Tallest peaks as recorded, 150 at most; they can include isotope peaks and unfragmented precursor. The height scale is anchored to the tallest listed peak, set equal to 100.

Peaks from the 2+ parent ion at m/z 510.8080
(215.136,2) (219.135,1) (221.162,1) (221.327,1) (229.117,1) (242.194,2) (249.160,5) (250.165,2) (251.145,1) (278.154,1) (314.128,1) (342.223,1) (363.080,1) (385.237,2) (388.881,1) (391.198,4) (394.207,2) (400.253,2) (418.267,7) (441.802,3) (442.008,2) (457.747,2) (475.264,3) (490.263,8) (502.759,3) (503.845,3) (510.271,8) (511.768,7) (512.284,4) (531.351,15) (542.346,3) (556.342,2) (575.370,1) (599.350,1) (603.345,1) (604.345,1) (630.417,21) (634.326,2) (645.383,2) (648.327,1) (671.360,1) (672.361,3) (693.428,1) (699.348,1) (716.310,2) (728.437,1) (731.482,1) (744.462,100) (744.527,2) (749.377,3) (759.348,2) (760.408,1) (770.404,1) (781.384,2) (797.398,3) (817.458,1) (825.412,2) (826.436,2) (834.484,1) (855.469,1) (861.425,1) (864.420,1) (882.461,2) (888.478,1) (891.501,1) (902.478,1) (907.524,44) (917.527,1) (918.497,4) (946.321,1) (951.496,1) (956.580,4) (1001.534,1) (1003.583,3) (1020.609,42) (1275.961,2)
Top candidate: IYNVIGTLK
Confidence: high
Modifications: none
Elemental formula: C48H81N11O13
Monoisotopic mass: 1019.6015 Da
Error: -0.1 ppm
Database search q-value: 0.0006
From protein: Glutamate carboxypeptidase 2 (Folh1, O35409)
Organism: Mus musculus
Neutral mass: 1019.601 Da
Order not shown by the fragments: G6-K9
Peak assignments:
744.46: y_7
907.52: y_8
1020.61: precursor
630.42: y_6
531.35: y_5
490.26: b_4
418.27: y_4
249.16: a_2
391.20: b_3
250.17: a_2 iso1
400.25: y_4-H2O
603.35: b_5

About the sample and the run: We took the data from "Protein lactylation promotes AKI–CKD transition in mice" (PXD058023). This sample is of Mus musculus origin. Sample details: material: kidney. Digest: trypsin. MS/MS acquired on timsTOF Pro. Fragment m/z values are singly charged equivalents where a charge could be assigned, and as recorded otherwise.